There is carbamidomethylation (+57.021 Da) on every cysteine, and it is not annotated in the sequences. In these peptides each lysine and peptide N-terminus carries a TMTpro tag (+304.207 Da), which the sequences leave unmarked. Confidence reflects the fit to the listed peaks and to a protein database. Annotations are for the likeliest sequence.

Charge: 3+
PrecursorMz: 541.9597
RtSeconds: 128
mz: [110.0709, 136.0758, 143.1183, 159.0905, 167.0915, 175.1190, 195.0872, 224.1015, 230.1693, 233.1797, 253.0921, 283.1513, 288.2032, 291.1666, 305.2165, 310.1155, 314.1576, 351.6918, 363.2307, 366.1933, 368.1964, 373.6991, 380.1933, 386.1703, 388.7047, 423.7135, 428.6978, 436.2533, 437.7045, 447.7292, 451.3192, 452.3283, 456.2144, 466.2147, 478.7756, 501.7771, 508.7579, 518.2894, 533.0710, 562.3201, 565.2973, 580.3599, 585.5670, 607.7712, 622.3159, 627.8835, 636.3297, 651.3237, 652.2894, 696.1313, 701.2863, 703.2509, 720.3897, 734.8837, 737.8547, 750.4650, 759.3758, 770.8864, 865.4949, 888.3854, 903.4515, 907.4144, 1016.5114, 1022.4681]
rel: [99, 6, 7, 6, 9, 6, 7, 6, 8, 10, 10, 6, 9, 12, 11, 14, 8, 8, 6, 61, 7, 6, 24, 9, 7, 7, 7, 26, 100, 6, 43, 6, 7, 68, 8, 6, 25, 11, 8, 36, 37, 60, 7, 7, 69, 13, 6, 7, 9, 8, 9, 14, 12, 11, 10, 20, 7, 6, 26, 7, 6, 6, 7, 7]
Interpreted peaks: 451.3192 [y(1) +K], 580.3599 [y(2) +E], 750.4650 [y(4) +GI], 865.4949 [y(5) +D], 501.7771 [y(6)++ +H], 436.2533 [b(1) +M], 565.2973 [b(2) +E], 622.3159 [b(3) +G], 759.3758 [b(4) +H], 380.1933 [b(4)++], 437.7045 [b(5)++ +D], 466.2147 [b(6)++ +G], 428.6978 [b(5)-H2O++], 167.0915 [internal GH-CO], 195.0872 [internal GH], 253.0921 [internal HD], 310.1155 [internal GHD], 110.0709 [immonium H]
Proposed sequence: MEGHDGIEK (near certain)
Precursor error: -0.7 ppm | Share of listed intensity explained: 58% | Cleavages seen: 8 of 8 | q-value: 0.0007 | Source protein: E3 ubiquitin-protein ligase DTX3L (DTX3L, Q8TDB6) | Protein positions: 165-173 | Species: Homo sapiens | Observed mass: 1622.857 Da

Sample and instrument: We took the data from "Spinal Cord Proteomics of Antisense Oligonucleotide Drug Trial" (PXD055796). The sample derives from Homo sapiens. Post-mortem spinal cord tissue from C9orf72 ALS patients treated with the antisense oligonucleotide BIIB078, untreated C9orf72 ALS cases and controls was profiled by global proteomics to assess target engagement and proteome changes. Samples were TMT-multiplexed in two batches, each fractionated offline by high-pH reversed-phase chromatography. Experimental condition: run type: fraction series; material: spinal cord tissue; extract: high-pH reversed-phase peptide fraction; fraction: 56. The enzyme used for digestion was trypsin. Fragment spectra were generated by HCD and measured on Orbitrap Astral.